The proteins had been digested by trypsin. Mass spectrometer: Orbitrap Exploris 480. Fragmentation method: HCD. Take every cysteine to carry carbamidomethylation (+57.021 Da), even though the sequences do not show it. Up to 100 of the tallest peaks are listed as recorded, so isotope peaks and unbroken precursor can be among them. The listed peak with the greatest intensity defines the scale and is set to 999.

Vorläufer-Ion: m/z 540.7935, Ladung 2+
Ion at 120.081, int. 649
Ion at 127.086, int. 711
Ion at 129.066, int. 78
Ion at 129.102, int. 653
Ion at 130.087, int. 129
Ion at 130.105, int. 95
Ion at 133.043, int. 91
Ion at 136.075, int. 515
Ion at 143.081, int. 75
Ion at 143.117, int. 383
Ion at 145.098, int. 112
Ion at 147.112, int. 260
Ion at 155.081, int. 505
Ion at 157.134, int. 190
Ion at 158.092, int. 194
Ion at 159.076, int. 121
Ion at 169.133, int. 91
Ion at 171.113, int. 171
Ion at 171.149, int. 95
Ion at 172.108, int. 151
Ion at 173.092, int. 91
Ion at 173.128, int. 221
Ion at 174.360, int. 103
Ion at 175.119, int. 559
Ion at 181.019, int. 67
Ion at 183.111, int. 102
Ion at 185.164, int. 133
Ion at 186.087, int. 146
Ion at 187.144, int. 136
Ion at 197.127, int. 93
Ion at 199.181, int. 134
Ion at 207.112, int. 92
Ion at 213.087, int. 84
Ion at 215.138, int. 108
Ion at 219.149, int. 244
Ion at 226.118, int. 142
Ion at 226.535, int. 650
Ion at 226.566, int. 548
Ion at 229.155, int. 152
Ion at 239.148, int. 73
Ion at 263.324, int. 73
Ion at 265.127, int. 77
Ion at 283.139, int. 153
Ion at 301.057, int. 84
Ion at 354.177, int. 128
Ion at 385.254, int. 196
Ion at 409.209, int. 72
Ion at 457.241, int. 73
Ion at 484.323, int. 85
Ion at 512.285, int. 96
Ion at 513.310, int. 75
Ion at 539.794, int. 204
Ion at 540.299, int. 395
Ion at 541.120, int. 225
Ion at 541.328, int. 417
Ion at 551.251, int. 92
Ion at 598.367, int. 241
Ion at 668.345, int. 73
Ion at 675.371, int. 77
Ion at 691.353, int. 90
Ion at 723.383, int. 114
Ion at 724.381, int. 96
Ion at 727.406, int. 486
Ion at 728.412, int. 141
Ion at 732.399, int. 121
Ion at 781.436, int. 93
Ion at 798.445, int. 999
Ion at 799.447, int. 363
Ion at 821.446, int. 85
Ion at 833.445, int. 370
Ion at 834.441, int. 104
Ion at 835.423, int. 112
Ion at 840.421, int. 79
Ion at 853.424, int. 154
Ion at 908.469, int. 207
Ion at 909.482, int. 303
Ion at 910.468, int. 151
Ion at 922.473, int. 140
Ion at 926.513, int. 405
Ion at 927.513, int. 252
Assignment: GPQAENVRPL
Conf.: 99%
Modified residues: none
Calculated monoisotopic mass: 1079.5724 Da
Mass error: +0.1 ppm
Share of listed intensity explained: 31%
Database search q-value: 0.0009
Neutral mass: 1079.572 Da
Order not shown by the fragments: P9-L10
Interpreted peaks:
127.086 a2
155.081 b2
229.155 y2
265.127 b3-H2O
283.139 b3
354.177 b4
385.254 y3
484.323 y4
512.285 y9(2+)
598.367 y5
727.406 y6
728.412 y6 13C
798.445 y7
799.447 y7 13C
909.482 y8-NH3
926.513 y8
927.513 y8 13C